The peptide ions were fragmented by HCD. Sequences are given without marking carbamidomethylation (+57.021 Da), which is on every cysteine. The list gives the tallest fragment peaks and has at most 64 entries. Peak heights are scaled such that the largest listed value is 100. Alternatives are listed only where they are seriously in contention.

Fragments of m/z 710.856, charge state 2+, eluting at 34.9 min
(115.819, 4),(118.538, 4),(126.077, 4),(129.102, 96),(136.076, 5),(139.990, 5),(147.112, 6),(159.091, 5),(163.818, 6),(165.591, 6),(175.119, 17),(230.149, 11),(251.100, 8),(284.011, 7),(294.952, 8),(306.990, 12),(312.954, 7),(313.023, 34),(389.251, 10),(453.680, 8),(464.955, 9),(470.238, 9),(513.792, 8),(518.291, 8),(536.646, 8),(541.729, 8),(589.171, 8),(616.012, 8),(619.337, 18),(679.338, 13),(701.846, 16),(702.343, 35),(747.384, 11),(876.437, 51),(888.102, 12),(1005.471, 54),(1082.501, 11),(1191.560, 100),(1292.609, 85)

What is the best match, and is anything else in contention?
KTWEEQTETLR, probability 0.99

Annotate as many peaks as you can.
175.119,y1
389.251,y3
518.291,y4
619.337,y5
876.437,y7
1005.471,y8
1191.560,y9
1292.609,y10
230.149,b2
701.846,precursor-H2O++
702.343,precursor-NH3++
159.091,Imm-W

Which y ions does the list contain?
y1, y3, y4, y5, y7, y8, y9 and y10.